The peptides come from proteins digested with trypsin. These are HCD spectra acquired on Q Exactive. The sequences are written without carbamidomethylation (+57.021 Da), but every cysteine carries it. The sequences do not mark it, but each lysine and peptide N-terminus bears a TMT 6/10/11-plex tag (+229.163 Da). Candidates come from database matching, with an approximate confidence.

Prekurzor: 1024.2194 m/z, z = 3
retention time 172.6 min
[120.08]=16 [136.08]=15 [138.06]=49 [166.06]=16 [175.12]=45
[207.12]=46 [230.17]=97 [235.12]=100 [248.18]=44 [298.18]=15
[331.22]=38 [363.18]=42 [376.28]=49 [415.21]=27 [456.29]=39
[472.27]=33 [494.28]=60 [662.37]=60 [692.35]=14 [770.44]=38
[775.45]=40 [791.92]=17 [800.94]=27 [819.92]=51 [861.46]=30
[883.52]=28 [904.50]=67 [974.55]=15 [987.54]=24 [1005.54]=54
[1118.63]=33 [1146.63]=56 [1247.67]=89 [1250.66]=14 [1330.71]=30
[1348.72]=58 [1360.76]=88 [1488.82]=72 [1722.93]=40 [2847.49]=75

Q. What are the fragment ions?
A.
- 175.12: y1 +R
- 861.46: y8
- 974.55: y9 +L
- 1146.63: y11 +AT
- 1247.67: y12 +T
- 1360.76: y13 +L
- 1488.82: y14 +Q
- 1722.93: y16 +PH
- 331.22: b1 +T
- 494.28: b2 +Y
- 662.37: b4 +PA
- 775.45: b5 +L
- 904.50: b6 +E
- 1005.54: b7 +T
- 1118.63: b8 +L
- 1348.72: b10 +TE
- 791.92: b12++ +PH
- 987.54: b7-H2O
- 1330.71: b10-H2O
- 207.12: internal PH-CO
- 235.12: internal PH
- 363.18: internal PHQ
- 136.08: imm. Y
- 230.17: whole tag

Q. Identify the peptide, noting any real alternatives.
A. TYPALETLTEPHQLTATLSCVIGVAR
Assignment confidence: almost certain, 99%

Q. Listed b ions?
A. b1, b2, b4, b5, b6, b7, b8, b10 and b12.